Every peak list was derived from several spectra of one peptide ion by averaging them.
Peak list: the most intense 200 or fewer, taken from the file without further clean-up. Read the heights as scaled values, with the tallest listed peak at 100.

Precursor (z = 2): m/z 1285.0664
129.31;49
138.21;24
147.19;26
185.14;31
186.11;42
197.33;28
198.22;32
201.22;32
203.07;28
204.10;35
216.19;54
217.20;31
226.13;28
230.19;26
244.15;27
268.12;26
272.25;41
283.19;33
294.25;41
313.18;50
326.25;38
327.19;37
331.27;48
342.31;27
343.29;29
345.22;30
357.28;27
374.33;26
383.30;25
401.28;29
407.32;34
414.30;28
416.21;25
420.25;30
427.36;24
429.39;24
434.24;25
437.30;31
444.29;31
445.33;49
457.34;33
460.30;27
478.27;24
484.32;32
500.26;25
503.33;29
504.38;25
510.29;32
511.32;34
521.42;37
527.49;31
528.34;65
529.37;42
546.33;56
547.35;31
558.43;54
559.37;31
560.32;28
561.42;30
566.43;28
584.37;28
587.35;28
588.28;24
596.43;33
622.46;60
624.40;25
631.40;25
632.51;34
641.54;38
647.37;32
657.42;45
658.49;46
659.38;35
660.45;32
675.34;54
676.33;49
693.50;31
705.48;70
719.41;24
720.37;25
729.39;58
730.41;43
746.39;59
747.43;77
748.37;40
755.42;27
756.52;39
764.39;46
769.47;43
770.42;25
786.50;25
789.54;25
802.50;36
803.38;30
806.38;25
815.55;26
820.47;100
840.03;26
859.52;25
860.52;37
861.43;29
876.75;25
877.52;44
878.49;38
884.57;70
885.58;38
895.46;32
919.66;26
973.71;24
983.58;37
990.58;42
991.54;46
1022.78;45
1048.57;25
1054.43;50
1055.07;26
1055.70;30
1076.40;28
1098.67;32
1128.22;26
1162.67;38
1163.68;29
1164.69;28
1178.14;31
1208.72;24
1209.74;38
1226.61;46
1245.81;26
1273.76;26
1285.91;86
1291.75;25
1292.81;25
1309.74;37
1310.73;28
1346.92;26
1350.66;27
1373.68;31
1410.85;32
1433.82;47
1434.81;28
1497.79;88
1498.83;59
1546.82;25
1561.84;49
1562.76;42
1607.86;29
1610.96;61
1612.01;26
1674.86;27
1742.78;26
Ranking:
* DSQNTFAMLSTFNEVDM[Oxidation]TNLM[Oxidation]K, probability 0.99
Modifications: oxidation on M17 and oxidation on M21
Fragment ions: 147.19 y1, 294.25 y2, 407.32 y3, 521.42 y4, 622.46 y5, 769.47 y6, 884.57 y7, 983.58 y8, 1226.61 y10, 1373.68 y11, 1561.84 y13, 1674.86 y14, 203.07 b2, 331.27 b3, 445.33 b4, 546.33 b5, 693.50 b6, 764.39 b7, 895.46 b8, 503.33 y4-H2O, 1208.72 y10-H2O, 185.14 b2-H2O, 427.36 b4-H2O, 528.34 b5-H2O, 747.43 b7-NH3, 877.52 b8-H2O, 990.58 b9-H2O, 991.54 b9-NH3, 748.37 b7-NH3 M+1, 770.42 y6 M+1, 885.58 y7 M+1, 1562.76 y13 M+1

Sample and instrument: The sample was prepared from Zea mays. The fragmentation method was HCD. Fragment tolerance: 0.5 m/z.